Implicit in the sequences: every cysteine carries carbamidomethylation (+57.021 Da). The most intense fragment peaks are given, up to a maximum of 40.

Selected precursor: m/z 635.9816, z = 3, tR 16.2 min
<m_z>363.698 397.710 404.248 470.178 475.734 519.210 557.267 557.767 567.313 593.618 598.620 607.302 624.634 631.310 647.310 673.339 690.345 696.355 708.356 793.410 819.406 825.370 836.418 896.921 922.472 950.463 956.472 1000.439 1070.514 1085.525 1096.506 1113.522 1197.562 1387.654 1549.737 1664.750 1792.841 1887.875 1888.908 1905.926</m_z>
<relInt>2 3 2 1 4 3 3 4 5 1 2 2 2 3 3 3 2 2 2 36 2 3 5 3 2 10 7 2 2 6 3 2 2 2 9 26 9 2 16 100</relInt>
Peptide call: IKDYSTQNYPEYEKK
ID confidence: almost certain
Also possible: none in contention
Mods: none | Chemical formula: C86H128N20O29 | Theoretical neutral mass: 1904.9156 Da | Mass error: +3.9 ppm | Matched intensity: 83% | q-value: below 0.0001 | Taxon: Flavobacterium johnsoniae | Order not shown by the fragments: Y4-S5, E13-K15
Labelled peaks:
ion	m/z
y3	404.25
b8 2+	475.73
int PEYE	519.21
b9 2+	557.27
b9 2+ iso1	557.77
y4	567.31
b5	607.30
b6-H2O	690.35
y5	696.36
b6	708.36
y6	793.41
b7	836.42
y14 2+	896.92
b8	950.46
y7	956.47
y8	1070.51
a9	1085.53
b9-NH3	1096.51
b9	1113.52
y12	1549.74
y13	1664.75
y14	1792.84
parent	1905.93

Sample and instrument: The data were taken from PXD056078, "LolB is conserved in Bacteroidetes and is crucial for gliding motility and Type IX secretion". organism=Flavobacterium johnsoniae. The peptides result from digestion with trypsin. Analysis was carried out on timsTOF Pro.